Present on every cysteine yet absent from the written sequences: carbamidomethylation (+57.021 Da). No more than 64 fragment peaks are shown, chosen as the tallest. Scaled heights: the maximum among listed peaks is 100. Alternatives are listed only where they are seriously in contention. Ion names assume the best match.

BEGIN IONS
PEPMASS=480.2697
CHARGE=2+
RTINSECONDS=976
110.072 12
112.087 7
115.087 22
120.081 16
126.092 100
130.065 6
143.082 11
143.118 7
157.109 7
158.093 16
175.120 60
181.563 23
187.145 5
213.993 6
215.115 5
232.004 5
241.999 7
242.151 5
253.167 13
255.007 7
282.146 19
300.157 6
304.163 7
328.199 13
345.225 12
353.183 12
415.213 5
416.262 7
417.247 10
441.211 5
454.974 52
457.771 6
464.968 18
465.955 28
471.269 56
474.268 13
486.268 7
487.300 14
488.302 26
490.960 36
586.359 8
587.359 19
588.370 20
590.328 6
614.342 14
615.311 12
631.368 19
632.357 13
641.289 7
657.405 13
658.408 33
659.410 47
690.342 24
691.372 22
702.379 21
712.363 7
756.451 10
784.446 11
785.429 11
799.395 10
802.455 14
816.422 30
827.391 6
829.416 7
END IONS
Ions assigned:
ion	m/z
y1 +R	175.12
y3 +LG	345.23
y4 +E	474.27
y6 +TD	690.34
b4	486.27
b5 +E	615.31
y1-H2O	157.11
y1-NH3	158.09
y2-NH3	215.12
y3-NH3	328.20
y7-NH3	829.42
y7-NH3++	415.21
b2-NH3	253.17
internal ELG-H2O	282.15
internal ELG	300.16
imm(R-NH3)	112.09
Interpretation: LRTDELGR (0.95)
Modifications: none | Chemical formula: C39H70N14O14 | Monoisotopic mass: 958.5196 Da | Precursor error: +5.5 ppm | Species: Saccharomyces cerevisiae | Measured neutral mass: 958.525 Da | Residues whose order the peaks leave open: L1-R2, T3-D4, L6-G7

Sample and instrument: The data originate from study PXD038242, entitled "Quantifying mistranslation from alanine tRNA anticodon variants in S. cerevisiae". In terms of species, the sample is from Saccharomyces cerevisiae. Experimental condition: material: cells; medium: medium lacking leucine and uracil. For digestion, trypsin was used. Fragmentation: HCD; instrument: Orbitrap Eclipse.